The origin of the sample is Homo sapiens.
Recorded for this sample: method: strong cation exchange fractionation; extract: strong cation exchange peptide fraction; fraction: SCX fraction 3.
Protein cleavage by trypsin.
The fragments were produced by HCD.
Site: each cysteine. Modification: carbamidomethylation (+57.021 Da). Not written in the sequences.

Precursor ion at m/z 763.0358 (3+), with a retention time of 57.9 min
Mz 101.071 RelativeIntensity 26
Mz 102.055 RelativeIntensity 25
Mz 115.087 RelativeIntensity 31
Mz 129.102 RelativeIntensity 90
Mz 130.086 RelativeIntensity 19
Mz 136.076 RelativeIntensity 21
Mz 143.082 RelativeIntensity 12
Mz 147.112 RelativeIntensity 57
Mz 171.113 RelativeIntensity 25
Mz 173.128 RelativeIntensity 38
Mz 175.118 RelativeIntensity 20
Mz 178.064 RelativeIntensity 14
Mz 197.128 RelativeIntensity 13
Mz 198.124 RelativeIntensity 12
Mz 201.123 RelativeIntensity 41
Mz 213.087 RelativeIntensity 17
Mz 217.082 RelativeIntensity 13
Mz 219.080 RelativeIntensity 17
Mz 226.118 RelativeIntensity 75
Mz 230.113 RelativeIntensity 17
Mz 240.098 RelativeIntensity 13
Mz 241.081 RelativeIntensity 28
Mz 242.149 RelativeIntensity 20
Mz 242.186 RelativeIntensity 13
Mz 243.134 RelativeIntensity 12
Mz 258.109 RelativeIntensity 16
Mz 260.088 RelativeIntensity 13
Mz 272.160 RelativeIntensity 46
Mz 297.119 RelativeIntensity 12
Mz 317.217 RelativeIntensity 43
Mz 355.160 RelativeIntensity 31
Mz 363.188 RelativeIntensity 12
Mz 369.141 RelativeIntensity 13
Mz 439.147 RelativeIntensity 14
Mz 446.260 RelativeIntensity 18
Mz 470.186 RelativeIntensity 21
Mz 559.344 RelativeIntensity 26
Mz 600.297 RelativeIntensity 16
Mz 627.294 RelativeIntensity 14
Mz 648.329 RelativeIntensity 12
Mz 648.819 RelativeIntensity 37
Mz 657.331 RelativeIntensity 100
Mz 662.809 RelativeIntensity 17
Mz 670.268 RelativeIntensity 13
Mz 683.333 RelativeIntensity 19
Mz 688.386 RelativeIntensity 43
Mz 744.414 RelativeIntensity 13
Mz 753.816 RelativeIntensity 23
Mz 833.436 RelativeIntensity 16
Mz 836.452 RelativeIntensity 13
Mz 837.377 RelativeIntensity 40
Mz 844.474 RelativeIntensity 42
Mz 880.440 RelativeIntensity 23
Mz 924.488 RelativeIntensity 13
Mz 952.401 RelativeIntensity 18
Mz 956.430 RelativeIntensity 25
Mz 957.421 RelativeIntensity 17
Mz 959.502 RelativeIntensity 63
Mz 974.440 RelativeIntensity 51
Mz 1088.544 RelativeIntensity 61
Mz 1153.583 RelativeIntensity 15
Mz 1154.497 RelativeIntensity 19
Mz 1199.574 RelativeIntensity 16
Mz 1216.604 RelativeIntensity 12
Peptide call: IKNEN[Deamidated]TEGSPQEDGVELEGLK (confidence 55%) / IKN[Deamidated]ENTEGSPQEDGVELEGLK (confidence 40%)
Too few site-determining ions to place the modification firmly.
Protein: DNA topoisomerase 2-alpha (TOP2A, P11388)
Neutral mass: 2286.086 Da
Ion assignments (best match): immonium Q (101.071); immonium E (102.055); y1-H2O (129.102); y1-NH3 (130.086); y1 (147.112); int. GL (171.113); int. PQ-CO (198.124); int. N[Deamidated]T (217.082); int. PQ (226.118); int. QE-CO (230.113); int. QE-H2O (240.098); b2 (242.186); int. EL (243.134); int. QE (258.109); y3 (317.217); int. PQE (355.160); y4 (446.260); int. PQED (470.186); y5 (559.344); b5 (600.297); y12-H2O^2+ (648.329); y12-NH3^2+ (648.819); y12^2+ (657.331); b6-H2O (683.333); y6 (688.386); y8 (844.474); b9-H2O (956.430); b9-NH3 (957.421); y9 (959.502); b9 (974.440); y10 (1088.544); y11 (1216.604)